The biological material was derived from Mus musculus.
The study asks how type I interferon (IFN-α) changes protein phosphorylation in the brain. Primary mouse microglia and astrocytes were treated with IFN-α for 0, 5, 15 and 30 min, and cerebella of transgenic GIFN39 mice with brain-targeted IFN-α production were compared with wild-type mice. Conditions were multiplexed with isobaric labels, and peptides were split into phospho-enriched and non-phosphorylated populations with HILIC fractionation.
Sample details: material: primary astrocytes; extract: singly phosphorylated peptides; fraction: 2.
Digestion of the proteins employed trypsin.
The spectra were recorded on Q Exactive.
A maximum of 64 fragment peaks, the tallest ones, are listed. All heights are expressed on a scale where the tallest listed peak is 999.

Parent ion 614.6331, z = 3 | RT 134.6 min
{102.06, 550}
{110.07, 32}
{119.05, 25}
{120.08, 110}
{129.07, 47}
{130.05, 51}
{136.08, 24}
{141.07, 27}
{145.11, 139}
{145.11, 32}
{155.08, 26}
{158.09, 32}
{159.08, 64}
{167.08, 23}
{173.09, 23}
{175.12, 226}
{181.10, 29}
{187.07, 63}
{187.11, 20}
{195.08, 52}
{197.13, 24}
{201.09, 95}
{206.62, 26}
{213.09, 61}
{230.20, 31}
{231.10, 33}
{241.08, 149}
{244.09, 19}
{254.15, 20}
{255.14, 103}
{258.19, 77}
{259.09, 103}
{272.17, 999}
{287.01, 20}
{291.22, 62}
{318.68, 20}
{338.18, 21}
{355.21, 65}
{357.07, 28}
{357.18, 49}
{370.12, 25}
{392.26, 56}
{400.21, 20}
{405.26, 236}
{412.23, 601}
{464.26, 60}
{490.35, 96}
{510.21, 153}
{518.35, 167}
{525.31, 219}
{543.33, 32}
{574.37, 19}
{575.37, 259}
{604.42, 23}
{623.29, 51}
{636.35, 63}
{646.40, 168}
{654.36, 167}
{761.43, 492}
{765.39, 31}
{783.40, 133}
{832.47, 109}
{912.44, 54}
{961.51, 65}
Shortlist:
1) (itraq4)-IFLGADAEEEIGT(ph)PR 0.99
Calculated mass: 1840.8730 Da
Mass error: +2.4 ppm
Share of listed intensity explained: 87%
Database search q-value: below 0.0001
Protein's organism: Mus musculus
Neutral mass: 1840.877 Da
Stretches of unproven order: G12-T13
Fragment annotation:
- 102.06: Imm-E
- 120.08: Imm-F
- 129.07: int GA
- 145.11: tag ion
- 158.09: y1-NH3
- 159.08: int AD-CO
- 173.09: int AE-CO
- 175.12: y1
- 187.07: int AD
- 201.09: int AE
- 206.62: y4-H3PO4²⁺
- 230.20: a1
- 231.10: int EE-CO
- 241.08: int EE-H2O
- 244.09: int GAD
- 255.14: y2-NH3
- 258.19: b1
- 259.09: int EE
- 272.17: y2
- 355.21: y3-H3PO4
- 357.18: int LGAD
- 405.26: b2
- 412.23: y4-H3PO4
- 490.35: a3
- 510.21: y4
- 518.35: b3
- 525.31: y5-H3PO4
- 575.37: b4
- 623.29: y5
- 646.40: b5
- 654.36: y6-H3PO4
- 761.43: b6
- 783.40: y7-H3PO4
- 832.47: b7
- 912.44: y8-H3PO4
- 961.51: b8